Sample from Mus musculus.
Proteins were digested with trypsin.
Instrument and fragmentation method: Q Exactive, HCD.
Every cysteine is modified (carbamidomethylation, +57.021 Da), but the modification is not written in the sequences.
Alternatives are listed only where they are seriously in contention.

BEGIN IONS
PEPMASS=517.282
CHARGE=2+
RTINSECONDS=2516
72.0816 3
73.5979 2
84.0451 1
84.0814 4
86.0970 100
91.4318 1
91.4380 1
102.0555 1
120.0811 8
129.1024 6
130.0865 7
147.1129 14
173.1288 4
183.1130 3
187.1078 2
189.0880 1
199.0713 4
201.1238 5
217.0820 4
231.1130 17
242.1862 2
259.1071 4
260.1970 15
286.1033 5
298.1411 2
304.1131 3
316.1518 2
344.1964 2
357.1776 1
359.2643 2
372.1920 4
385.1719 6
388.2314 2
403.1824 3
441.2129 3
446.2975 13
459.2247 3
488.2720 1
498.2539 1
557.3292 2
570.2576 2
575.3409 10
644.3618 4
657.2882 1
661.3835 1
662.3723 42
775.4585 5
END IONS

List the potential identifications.
#1 (pyro)-QFLSESVLK, 0.99

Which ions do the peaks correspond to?
147.1129 -> y1, 260.1970 -> y2, 359.2643 -> y3, 446.2975 -> y4, 575.3409 -> y5, 662.3723 -> y6, 775.4585 -> y7, 388.2314 -> y7^2+, 259.1071 -> b2, 372.1920 -> b3, 459.2247 -> b4, 129.1024 -> y1-18, 130.0865 -> y1-17, 242.1862 -> y2-18, 557.3292 -> y5-18, 644.3618 -> y6-18, 441.2129 -> b4-18, 570.2576 -> b5-18, 657.2882 -> b6-18, 84.0451 -> a1, 231.1130 -> a2, 344.1964 -> a3, 173.1288 -> int(LS-28), 183.1130 -> int(LS-18), 187.1078 -> int(SV), 189.0880 -> int(SE-28), 199.0713 -> int(SE-18), 201.1238 -> int(LS), 217.0820 -> int(SE), 286.1033 -> int(SES-18), 298.1411 -> int(ESV-18), 304.1131 -> int(SES), 316.1518 -> int(ESV), 403.1824 -> int(SESV), 72.0816 -> imm. V, 84.0814 -> imm. K-17, 86.0970 -> imm. L/I, 102.0555 -> imm. E, 120.0811 -> imm. F

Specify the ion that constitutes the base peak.
Ion imm. L/I is the peak at m/z 86.0970: the immonium ion of leucine or isoleucine.

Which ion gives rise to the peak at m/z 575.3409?
The ion observed at m/z 575.3409 is y5. It represents the last 5 residues (ESVLK), charge 1+.

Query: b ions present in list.
b2, b3 and b4.